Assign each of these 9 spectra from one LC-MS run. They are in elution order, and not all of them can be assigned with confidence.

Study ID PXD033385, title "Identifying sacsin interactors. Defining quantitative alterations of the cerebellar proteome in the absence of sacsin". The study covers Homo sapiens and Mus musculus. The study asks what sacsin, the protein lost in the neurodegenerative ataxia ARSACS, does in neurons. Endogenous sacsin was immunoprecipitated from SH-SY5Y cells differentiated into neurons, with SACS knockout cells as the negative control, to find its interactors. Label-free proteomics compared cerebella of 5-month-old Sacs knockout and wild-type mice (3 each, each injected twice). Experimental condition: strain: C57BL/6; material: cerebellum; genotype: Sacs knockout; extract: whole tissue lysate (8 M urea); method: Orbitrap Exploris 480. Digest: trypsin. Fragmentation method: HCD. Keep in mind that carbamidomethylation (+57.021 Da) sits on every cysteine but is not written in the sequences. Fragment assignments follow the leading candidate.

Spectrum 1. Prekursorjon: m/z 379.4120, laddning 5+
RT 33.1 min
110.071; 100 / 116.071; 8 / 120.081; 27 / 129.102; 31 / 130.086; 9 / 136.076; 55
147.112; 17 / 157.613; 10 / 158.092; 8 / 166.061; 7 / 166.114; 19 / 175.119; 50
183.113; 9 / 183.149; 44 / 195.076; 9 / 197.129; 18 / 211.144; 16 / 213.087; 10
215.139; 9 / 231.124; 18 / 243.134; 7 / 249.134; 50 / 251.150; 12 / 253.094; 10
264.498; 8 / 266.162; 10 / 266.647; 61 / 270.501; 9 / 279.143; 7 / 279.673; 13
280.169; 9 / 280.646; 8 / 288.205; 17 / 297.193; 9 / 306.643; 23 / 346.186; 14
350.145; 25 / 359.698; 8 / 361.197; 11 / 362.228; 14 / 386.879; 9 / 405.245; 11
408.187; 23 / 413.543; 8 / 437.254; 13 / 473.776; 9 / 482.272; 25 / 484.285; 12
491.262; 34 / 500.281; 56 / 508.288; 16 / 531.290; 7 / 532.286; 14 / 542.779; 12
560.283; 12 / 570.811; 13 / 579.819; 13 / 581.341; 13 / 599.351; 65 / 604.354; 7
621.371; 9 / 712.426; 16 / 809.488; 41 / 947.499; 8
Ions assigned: 175.119: y1 +R, 288.205: y2 +L, 500.281: y4 +ET[Dehydrated], 599.351: y5 +V, 712.426: y6 +I, 809.488: y7 +P, 405.245: y7++, 473.776: y8++ +H, 531.290: y9++ +D, 579.819: y10++ +P, 386.879: y10+++, 266.162: b2 +KH, 508.288: b4 +LE, 621.371: b5 +I, 947.499: b8 +NPD, 542.779: b9++ +H, 158.092: y1-NH3, 482.272: y4-H2O, 581.341: y5-H2O, 570.811: y10-H2O++, 249.134: b2-NH3, 491.262: b4-NH3, 604.354: b5-NH3, 359.698: b6-NH3++, 183.149: int PI-CO, 197.129: int T[Dehydrated]L, 211.144: int PI, 213.087: int PD, 215.139: int LE-CO, 243.134: int LE, 251.150: int HL, 253.094: int DH, 350.145: int PDH, 560.283: int PDHPI, 110.071: imm. H
ID: KHLEINPDHPIVET[Dehydrated]LR
Confidence: medium
Alternative assignments: KHLEINPDHPIVE[Dehydrated]TLR - very low
The fragments leave the site open.

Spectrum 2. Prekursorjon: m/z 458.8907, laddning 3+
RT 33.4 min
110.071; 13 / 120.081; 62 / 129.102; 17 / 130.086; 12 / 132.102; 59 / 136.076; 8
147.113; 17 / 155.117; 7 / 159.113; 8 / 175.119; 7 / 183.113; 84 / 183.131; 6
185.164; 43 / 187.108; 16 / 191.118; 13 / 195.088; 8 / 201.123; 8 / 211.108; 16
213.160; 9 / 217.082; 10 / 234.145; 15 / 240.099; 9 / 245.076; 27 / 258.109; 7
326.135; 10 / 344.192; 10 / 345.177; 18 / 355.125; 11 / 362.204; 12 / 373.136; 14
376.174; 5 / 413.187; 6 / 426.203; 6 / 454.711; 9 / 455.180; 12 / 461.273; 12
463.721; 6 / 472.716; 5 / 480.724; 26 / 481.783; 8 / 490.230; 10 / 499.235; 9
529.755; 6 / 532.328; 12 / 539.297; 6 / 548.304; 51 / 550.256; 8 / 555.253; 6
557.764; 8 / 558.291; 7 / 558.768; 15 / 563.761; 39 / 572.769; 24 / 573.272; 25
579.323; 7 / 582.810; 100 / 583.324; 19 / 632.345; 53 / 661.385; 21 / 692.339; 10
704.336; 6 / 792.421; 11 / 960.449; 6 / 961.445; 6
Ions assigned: 147.113: y1 +K, 234.145: y2 +S, 362.204: y3 +Q, 461.273: y4 +V, 548.304: y5 +S, 661.385: y6 +L, 792.421: y7 +M, 455.180: b4, 129.102: y1-H2O, 130.086: y1-NH3, 344.192: y3-H2O, 345.177: y3-NH3, 211.108: b2-H2O, 326.135: b3-H2O, 201.123: a2, 355.125: int DE[Dehydrated]Q
ID: EVDE[Dehydrated]QMLSVQSK
Confidence: very low
Alternative assignments: EVD[Dehydrated]EQMLSVQSK - very low; E[Dehydrated]VDEQMLSVQSK - very low
The fragments leave the site open.
Protein match: Tubulin beta-4A chain (TUBB4A, P04350)

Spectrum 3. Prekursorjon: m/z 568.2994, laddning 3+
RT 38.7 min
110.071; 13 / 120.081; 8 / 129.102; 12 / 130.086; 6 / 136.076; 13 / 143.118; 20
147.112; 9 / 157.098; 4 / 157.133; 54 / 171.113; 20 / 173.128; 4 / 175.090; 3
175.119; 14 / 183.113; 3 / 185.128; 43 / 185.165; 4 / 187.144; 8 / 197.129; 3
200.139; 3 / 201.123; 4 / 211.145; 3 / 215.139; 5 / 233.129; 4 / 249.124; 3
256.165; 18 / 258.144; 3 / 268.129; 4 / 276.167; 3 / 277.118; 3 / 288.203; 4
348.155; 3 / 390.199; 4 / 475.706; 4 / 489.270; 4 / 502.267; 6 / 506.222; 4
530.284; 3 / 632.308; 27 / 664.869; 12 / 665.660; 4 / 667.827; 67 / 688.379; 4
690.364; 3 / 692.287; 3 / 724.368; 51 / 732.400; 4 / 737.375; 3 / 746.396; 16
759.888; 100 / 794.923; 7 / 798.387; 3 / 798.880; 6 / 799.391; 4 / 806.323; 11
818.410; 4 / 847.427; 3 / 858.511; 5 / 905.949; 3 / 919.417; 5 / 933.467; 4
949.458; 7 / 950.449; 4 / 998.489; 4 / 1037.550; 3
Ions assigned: 175.119: y1 +R, 288.203: y2 +I, 732.400: y8, 847.427: y9 +D, 502.267: y10++ +R, 632.308: y12++ +ME, 667.827: y13++ +A, 724.368: y14++ +L, 759.888: y15++ +A, 185.128: b2 +AL, 256.165: b3 +A, 157.133: a2, 129.102: int GV-CO, 157.098: int GV
ID: ALALAMERDGSSGGVIR
Confidence: high
Formula: C70H123N23O24S
Precursor mass error: -4.0 ppm
Cleavage: one end was not made by the enzyme
Residues the ladder does not order: A1-L2, M6-E7, G10-V15

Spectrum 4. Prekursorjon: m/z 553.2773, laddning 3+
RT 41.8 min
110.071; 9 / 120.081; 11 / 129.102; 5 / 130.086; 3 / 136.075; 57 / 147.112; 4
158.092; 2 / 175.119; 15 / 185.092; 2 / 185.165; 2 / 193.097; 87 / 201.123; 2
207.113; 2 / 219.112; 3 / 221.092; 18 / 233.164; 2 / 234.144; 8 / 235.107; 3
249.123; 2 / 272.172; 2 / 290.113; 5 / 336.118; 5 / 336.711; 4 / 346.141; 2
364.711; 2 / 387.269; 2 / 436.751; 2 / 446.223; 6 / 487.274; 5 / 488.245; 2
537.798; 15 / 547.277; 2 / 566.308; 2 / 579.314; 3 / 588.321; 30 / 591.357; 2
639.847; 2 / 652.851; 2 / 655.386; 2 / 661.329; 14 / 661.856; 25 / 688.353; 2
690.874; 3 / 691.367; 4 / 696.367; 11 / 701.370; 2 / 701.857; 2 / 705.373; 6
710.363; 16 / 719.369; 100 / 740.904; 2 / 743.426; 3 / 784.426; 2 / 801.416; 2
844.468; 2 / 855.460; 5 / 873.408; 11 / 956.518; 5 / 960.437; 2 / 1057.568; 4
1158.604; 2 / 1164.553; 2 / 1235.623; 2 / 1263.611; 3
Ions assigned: 175.119: y1 +R, 387.269: y3 +IV, 336.711: y5++ +RE, 436.751: y7++ +AE, 487.274: y8++ +T, 537.798: y9++ +T, 588.321: y10++ +T, 661.856: y11++ +F, 719.369: y12++ +N[Deamidated], 221.092: b2 +GY, 336.118: b3 +N[Deamidated], 158.092: y1-NH3, 655.386: y5-NH3, 784.426: y6-NH3, 855.460: y7-NH3, 956.518: y8-NH3, 1057.568: y9-NH3, 1158.604: y10-NH3, 579.314: y10-H2O++, 652.851: y11-H2O++, 710.363: y12-H2O++, 193.097: a2, 547.277: prec-H2O+++, 249.123: int FT, 120.081: imm. F, 136.075: imm. Y
ID: GYN[Deamidated]FTTTAEREIVR
Confidence: fairly high
Formula: C72H112N20O25
Precursor mass error: -0.4 ppm
Residues the ladder does not order: G1-Y2, A8-E9, R10-E11, I12-V13

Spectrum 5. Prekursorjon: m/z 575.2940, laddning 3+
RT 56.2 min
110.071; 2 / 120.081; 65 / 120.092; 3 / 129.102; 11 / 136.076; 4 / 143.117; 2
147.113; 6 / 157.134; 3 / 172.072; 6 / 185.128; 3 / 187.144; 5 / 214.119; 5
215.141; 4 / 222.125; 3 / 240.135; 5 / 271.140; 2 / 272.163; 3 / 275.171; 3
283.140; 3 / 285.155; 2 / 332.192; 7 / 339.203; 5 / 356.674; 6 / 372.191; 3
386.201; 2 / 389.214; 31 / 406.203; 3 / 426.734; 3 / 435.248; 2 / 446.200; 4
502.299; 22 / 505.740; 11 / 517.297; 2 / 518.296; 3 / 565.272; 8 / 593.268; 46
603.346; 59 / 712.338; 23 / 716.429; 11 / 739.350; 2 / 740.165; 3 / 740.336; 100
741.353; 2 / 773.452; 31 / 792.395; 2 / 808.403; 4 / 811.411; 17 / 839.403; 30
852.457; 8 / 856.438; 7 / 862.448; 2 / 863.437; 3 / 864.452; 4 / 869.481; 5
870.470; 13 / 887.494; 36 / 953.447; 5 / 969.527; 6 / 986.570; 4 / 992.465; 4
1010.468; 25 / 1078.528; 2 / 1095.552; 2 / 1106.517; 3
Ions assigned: no ion series assigned
ID: unidentified

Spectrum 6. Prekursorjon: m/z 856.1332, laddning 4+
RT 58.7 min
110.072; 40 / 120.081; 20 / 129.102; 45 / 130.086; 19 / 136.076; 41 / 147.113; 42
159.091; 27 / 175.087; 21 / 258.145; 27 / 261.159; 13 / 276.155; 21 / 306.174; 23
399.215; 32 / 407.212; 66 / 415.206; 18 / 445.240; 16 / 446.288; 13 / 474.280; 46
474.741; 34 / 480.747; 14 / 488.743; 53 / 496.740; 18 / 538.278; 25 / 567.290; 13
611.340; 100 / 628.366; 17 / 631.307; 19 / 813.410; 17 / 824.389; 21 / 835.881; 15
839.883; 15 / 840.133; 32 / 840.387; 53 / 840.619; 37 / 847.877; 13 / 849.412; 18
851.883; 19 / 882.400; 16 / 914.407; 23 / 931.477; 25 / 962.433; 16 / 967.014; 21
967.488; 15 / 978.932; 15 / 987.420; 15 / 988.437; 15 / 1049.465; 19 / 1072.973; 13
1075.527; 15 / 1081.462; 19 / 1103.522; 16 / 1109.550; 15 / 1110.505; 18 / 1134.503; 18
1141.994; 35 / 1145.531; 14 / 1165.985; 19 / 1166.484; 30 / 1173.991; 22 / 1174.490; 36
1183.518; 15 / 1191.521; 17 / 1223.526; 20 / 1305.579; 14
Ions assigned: 147.113: y1 +K, 276.155: y2 +E, 914.407: y16++, 978.932: y17++ +E, 1072.973: y19++ +GM, 1165.985: y21++ +GE, 474.280: b4, 611.340: b5 +H, 306.174: b5++, 415.206: b6++ +W[Dioxidation], 496.740: b7++ +Y, 1049.465: b27+++, 129.102: y1-H2O, 130.086: y1-NH3, 258.145: y2-H2O, 446.288: a4, 840.133: prec-CH4SO++++, 851.883: prec-NH3++++, 110.072: imm. H, 120.081: imm. F, 136.076: imm. Y, 159.091: imm. W, 840.387: prec-CH4SO++++ iso1, 1166.484: y21++ iso1
ID: RAFVHW[Dioxidation]YVGEGMEEGEFSEAREDM[Oxidation]AALEK
Confidence: very low

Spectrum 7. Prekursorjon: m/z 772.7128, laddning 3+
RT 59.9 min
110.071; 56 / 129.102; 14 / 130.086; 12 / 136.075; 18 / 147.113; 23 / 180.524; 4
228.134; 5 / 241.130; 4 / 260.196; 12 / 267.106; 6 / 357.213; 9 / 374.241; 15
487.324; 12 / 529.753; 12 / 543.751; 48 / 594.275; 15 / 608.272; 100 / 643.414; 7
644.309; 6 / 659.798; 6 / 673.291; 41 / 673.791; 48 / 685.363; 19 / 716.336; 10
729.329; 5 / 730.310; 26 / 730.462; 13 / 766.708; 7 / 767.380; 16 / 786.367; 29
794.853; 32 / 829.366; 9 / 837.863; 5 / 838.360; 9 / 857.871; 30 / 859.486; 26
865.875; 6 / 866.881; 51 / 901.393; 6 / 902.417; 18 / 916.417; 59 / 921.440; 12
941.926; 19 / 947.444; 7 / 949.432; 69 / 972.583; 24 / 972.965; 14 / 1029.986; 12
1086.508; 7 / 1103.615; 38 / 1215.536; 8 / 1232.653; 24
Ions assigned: 147.113: y1 +K, 260.196: y2 +L, 374.241: y3 +N, 487.324: y4 +I, 643.414: y6 +GV, 859.486: y8 +ES, 972.583: y9 +I, 1029.986: y18++, 673.291: b6, 786.367: b7 +L, 949.432: b8 +Y, 1086.508: b9 +H, 543.751: b9++, 729.329: b12++ +E[Dehydrated]M[Oxidation]I, 865.875: b15++ +ESG, 129.102: y1-H2O, 130.086: y1-NH3, 357.213: y3-NH3, 241.130: b2-NH3, 921.440: a8, 766.708: prec-H2O+++, 228.134: int IN, 110.071: imm. H, 136.075: imm. Y
ID: TREGNDLYHE[Dehydrated]M[Oxidation]IESGVINLK
Confidence: low
Alternative assignments: TREGNDLYHEM[Oxidation]IES[Dehydrated]GVINLK - very low; TREGNDLYHEM[Oxidation]IE[Dehydrated]SGVINLK - very low
The fragments leave the site open.

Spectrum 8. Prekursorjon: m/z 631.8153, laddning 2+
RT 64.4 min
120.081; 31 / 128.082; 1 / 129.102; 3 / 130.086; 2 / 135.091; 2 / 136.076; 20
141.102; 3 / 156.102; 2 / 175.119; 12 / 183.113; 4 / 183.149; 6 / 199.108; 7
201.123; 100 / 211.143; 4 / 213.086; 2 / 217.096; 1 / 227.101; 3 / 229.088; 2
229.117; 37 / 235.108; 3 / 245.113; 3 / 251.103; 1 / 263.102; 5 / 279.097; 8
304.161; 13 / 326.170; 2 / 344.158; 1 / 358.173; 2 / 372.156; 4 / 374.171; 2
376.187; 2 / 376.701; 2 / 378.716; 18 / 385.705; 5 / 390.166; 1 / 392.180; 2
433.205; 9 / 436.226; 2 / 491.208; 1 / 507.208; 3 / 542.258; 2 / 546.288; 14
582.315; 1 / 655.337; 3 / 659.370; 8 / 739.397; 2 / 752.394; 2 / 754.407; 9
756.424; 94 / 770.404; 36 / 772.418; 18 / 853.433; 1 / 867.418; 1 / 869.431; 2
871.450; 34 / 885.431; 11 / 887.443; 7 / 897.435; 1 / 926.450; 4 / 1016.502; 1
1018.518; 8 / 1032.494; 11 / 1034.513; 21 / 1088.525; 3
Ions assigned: no ion series assigned
ID: none found

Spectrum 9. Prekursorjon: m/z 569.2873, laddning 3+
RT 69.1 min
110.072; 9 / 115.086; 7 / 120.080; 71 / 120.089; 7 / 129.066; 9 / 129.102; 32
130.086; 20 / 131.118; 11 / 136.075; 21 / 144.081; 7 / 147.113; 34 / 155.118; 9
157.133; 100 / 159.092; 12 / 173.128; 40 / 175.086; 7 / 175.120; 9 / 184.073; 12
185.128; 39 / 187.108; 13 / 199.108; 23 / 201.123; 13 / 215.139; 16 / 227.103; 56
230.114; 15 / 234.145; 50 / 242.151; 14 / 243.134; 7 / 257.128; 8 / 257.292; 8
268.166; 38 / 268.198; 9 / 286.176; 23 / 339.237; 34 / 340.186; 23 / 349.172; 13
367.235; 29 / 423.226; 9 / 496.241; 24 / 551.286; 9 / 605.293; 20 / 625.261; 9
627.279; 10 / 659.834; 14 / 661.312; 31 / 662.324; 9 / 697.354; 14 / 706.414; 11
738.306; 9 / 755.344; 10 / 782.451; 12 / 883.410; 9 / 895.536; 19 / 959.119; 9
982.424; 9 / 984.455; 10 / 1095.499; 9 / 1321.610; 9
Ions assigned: 147.113: y1 +K, 234.145: y2 +S, 349.172: y3 +D, 175.086: y3++, 496.241: y4 +F, 627.279: y5 +M, 755.344: y6 +Q, 883.410: y7 +Q, 1321.610: y11, 661.312: y11++, 185.128: b2 +AL, 286.176: b3 +T, 129.102: y1-H2O, 130.086: y1-NH3, 738.306: y6-NH3, 268.166: b3-H2O, 367.235: b4-H2O, 157.133: a2, 173.128: int TV-CO, 201.123: int TV, 215.139: int LT, 243.134: int EL, 120.080: imm. F
ID: ALTVP[Oxidation]ELT[Dehydrated]QQMFDSK
Confidence: medium
Alternative assignments: ALTVPELT[Dehydrated]QQM[Oxidation]FDSK - very low
The fragments leave the site open.